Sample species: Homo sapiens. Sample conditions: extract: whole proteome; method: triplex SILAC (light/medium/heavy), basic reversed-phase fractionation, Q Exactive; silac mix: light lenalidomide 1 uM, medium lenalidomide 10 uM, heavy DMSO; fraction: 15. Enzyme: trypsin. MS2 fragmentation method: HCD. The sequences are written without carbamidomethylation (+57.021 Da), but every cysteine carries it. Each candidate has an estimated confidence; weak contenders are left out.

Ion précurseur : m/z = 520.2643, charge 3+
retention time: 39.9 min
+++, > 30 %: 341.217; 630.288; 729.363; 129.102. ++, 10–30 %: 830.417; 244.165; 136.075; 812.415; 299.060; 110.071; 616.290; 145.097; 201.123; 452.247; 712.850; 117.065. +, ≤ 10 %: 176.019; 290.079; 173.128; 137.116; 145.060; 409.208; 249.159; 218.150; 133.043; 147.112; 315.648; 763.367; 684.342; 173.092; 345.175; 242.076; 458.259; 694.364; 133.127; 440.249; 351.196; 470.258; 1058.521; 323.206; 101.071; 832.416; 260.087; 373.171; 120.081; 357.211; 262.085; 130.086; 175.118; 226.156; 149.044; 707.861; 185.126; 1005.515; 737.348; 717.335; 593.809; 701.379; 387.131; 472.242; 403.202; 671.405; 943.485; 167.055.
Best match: GSDIKDLTVCEPPK 0.50; GSDIKDITVCEPPK 0.50
The I/L forms fit the peaks equally well.
Precursor neutral mass: 1557.771 Da
Interpreted peaks, taking the likeliest candidate: a2 117.065, y1-H2O 129.102, y1-NH3 130.086, immonium C(cam) 133.043, b2 145.060, y1 147.112, int. TV-CO 173.128, int. TV 201.123, y2-H2O 226.156, b3-H2O 242.076, y2 244.165, b3 260.087, int. CE-CO 262.085, int. CE 290.079, y5^2+ 315.648, y3-H2O 323.206, y3 341.217, a4 345.175, int. DIK 357.211, b4 373.171, int. CEP 387.131, y4-H2O 452.247, int. KDLT 458.259, y4 470.258, y8^2+ 472.242, y10^2+ 593.809, b6 616.290, y5 630.288, y12^2+ 707.861, b8-H2O 812.415, b8 830.417, y8 943.485, y9 1058.521